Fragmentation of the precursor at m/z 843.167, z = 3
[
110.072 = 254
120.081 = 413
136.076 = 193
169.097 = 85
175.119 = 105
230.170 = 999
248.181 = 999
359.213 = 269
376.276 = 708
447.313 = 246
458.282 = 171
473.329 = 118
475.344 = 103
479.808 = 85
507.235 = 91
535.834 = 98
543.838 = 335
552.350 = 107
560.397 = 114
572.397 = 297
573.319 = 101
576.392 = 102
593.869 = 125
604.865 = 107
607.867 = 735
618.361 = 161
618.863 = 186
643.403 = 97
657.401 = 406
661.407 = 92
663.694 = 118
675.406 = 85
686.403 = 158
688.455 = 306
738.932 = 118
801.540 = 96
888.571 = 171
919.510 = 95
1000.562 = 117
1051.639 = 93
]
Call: (tmt)-K(tmt)GQSVQQVYYSIGALAK(tmt)
Confidence in the match: 99%
Modifications: a TMT 6/10/11-plex tag on the N-terminus, a TMT 6/10/11-plex tag on K1 and a TMT 6/10/11-plex tag on K17
Intensity explained: 50%
Bond coverage: 11 of 16
Organism: Mus musculus
Measured neutral mass: 2526.479 Da
Termini: one end was not made by the enzyme
Assigned peaks:
[
110.072 = 254 = unassigned
120.081 = 413 = unassigned
136.076 = 193 = immonium Y
169.097 = 85 = unassigned
175.119 = 105 = unassigned
230.170 = 999 = tag ion
248.181 = 999 = unassigned
359.213 = 269 = unassigned
376.276 = 708 = y1
447.313 = 246 = y2
458.282 = 171 = unassigned
473.329 = 118 = unassigned
475.344 = 103 = unassigned
479.808 = 85 = b5^2
507.235 = 91 = unassigned
535.834 = 98 = unassigned
543.838 = 335 = b6^2
552.350 = 107 = unassigned
560.397 = 114 = y3
572.397 = 297 = unassigned
573.319 = 101 = unassigned
576.392 = 102 = unassigned
593.869 = 125 = unassigned
604.865 = 107 = unassigned
607.867 = 735 = b7^2
618.361 = 161 = unassigned
618.863 = 186 = unassigned
643.403 = 97 = unassigned
657.401 = 406 = b8^2
661.407 = 92 = unassigned
663.694 = 118 = unassigned
675.406 = 85 = unassigned
686.403 = 158 = unassigned
688.455 = 306 = y5
738.932 = 118 = b9^2
801.540 = 96 = y6
888.571 = 171 = y7
919.510 = 95 = unassigned
1000.562 = 117 = unassigned
1051.639 = 93 = y8
]

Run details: Species sampled: Mus musculus. enzyme=trypsin. Fragmentation by HCD; spectra measured on Q Exactive.